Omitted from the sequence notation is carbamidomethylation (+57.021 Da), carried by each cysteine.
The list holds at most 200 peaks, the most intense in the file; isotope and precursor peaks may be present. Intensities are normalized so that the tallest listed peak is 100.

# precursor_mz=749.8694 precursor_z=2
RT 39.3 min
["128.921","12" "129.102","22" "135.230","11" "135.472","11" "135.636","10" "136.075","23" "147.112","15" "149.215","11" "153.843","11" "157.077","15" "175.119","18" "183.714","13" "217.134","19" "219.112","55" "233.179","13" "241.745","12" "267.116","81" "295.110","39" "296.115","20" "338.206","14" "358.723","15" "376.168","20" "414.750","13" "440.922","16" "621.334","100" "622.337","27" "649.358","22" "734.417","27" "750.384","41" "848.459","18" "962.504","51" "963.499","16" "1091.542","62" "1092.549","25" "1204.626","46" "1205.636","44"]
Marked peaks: 136.08 is imm(Y) | 175.12 is y1 | 267.12 is a2 | 295.11 is b2 | 621.33 is y5 | 622.34 is y5 isotope | 734.42 is y6 | 848.46 is y7 | 962.50 is y8 | 963.50 is y8 isotope | 1091.54 is y9 | 1092.55 is y9 isotope | 1204.63 is y10 | 1205.64 is y10 isotope
Peptide: YMLENNLPYSVR (prob. 99%)
PTMs: none; Theoretical neutral mass: 1497.7286 Da; Mass error: -2.9 ppm; Bond coverage: 7 of 11; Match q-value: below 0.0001; Protein: Candidate polysaccharide-forming beta-glycosyltransferase Glycosyltransferase family 2 (Fjoh_3921, A5FCY6); Location: 295-306; Taxon: Flavobacterium johnsoniae; Precursor neutral mass: 1497.724 Da

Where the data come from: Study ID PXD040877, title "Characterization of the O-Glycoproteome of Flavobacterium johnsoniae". Sample from Flavobacterium johnsoniae UW101. Conditions of this sample: strain: UW101; extract: SDS-PAGE gel bands, trypsin digest. Protease for the digest: trypsin. Acquired on Orbitrap Fusion Lumos.